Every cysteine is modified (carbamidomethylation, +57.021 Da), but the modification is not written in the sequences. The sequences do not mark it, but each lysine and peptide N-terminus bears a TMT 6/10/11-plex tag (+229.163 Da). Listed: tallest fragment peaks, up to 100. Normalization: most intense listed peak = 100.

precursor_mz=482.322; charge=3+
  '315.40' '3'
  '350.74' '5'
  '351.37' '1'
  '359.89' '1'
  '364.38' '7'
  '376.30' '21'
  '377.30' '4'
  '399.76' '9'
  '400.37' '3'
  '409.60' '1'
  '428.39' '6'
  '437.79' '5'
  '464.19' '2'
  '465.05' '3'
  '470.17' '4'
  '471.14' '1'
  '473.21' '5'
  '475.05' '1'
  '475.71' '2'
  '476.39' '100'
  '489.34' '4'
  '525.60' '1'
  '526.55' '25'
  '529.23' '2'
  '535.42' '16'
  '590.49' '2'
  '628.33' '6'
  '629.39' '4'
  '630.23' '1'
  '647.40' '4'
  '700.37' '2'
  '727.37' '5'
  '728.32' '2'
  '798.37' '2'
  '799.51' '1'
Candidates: {"SVLVVAGTLK": "near certain"}
Modified residues: only the fixed ones | Formula: C61[13C]8H123N13[15N]2O17 | Monoisotopic mass: 1443.9430 Da | Cleavages seen: 6 of 9 | Source protein: Dynein heavy chain 17 (PAPYR_7802, A0ABQ8UEL3)
Peak annotations: {"476.39": "parent-H2O^3", "526.55": "b9-H2O^2", "376.30": "y1", "535.42": "b9^2", "399.76": "b6^2", "364.38": "b5^2", "428.39": "b7^2", "628.33": "b4", "727.37": "b5", "647.40": "y4", "489.34": "y2", "377.30": "y1 isotope", "798.37": "b6", "590.49": "y3", "728.32": "b5 isotope", "799.51": "b6 isotope"}

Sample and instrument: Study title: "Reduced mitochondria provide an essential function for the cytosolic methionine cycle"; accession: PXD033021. Taxonomy: Paratrimastix pyriformis. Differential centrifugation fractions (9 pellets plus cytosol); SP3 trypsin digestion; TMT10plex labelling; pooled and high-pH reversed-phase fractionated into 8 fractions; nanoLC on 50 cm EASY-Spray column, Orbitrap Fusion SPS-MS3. Conditions of this sample: material: cells; tmt channels: differential centrifugation subcellular fractions (LOPIT). Enzyme: trypsin. Instrument: Orbitrap Fusion; fragmentation: CID. Expect fragment mass errors of up to 0.5 m/z.